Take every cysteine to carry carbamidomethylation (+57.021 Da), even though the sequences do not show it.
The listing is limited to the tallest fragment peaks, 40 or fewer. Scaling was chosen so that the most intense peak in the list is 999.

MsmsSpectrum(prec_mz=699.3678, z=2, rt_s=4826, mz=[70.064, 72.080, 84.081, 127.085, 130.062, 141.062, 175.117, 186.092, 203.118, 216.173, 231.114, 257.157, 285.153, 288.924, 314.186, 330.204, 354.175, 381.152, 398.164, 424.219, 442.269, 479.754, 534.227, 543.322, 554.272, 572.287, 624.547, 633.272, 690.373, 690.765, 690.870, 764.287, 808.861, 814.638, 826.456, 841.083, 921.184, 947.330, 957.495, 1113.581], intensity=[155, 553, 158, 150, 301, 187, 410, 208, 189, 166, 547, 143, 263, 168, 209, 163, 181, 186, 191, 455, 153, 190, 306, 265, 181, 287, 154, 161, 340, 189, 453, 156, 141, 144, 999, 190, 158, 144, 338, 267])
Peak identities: 70.064 (Imm-P), 72.080 (Imm-V), 175.117 (y1), 231.114 (int(VM)), 257.157 (a3), 285.153 (b3), 424.219 (b5-NH3), 543.322 (y5), 554.272 (b6-H2O), 572.287 (b6), 690.373 (precursor-H2O²⁺), 690.870 (precursor-NH3²⁺), 826.456 (y7), 957.495 (y8), 1113.581 (y10)
Match: QGVGVMPWSPLAR, 90%
Elemental formula: C63H100N18O16S; Matched intensity: 55%; Backbone bonds with an ion: 5 of 12; Protein match: Aldo/keto reductase (HFX_1244, I3R3Z7); Taxon: Haloferax mediterranei; Stretches of unproven order: Q1-V3, G4-V5, P7-W8, S9-A12

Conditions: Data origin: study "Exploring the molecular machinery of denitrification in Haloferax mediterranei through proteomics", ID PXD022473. The sample was prepared from Haloferax mediterranei ATCC 33500. The sample: strain: R-4 (ATCC 33500); material: membrane fraction (detergent micelles); genotype: wild type; treatment: anaerobic with 50 mM nitrate (denitrifying); time: 6 days anaerobic incubation; medium: 20% salt water with 0.5% yeast extract; extract: Triton X-100 solubilised membrane proteins; method: reversed-phase peptide LC, positive ESI QTOF, Auto MS/MS. Proteins were digested with trypsin. Precursors were fragmented using CID.